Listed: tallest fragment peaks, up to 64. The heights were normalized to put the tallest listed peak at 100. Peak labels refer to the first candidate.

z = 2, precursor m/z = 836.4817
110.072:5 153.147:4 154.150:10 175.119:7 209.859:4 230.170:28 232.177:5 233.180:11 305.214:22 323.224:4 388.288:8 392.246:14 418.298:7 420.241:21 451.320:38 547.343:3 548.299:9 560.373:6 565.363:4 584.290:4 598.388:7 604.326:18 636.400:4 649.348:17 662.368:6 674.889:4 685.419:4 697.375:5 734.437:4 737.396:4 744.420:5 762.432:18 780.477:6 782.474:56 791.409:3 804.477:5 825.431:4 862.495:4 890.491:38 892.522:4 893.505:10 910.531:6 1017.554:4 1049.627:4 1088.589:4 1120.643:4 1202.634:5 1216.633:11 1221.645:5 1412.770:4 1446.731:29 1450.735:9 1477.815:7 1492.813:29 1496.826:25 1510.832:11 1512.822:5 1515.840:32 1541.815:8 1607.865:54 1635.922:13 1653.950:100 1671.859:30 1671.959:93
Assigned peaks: 305.214 -> intact tag, 392.246 -> a_1, 420.241 -> b_1, 451.320 -> y_1, 548.299 -> b_2, 598.388 -> y_2, 649.348 -> b_3, 685.419 -> y_3, 734.437 -> a_4, 744.420 -> b_4-H2O, 762.432 -> b_4, 782.474 -> y_4, 862.495 -> a_5, 890.491 -> b_5, 892.522 -> y_5-H2O, 893.505 -> y_5-NH3, 910.531 -> y_5, 1221.645 -> b_8, 1671.959 -> precursor
Candidates:
1) (tmtpro)-DQTIQPSFK(tmtpro) | 0.99
Chemical formula: C63[13C]14H124N14[15N]4O22; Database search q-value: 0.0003; From protein: Titin (TTN, A0A9F5I8Y1); Measured neutral mass: 1670.949 Da; Residues whose order the peaks leave open: none

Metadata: Material from Python bivittatus was analysed. Recorded for this sample: material: heart ventricle tissue; mixed: pooled feeding timepoints (TMT multiplex). Digestion was done with trypsin. Instrument used: Q Exactive HF-X. Peaks come from MaxQuant's processed lists, in which most multiply charged fragments are given as 1+.